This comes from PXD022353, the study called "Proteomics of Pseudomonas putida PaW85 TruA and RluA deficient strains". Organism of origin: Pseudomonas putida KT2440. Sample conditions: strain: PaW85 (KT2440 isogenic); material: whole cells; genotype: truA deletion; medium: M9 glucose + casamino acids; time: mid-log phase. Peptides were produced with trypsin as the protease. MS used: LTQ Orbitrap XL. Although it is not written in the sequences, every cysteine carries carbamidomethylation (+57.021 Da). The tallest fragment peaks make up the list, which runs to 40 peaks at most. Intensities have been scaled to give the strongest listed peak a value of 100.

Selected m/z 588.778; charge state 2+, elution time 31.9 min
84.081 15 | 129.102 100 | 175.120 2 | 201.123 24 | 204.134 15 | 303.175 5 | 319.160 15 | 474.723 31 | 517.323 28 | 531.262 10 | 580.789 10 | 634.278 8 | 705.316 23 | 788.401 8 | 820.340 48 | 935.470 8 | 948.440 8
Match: DLKDASDEQR (confidence 99%)
Monoisotopic mass: 1175.5418 Da
Share of listed intensity explained: 49%
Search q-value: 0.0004
Neutral mass: 1175.541 Da
Peak annotations: y1+ 175.120, y2+ 303.175, y5+ 634.278, y6+ 705.316, y7+ 820.340, y8+ 948.440, y8++ 474.723, y9++ 531.262, a2+ 201.123, immonium K-NH3 84.081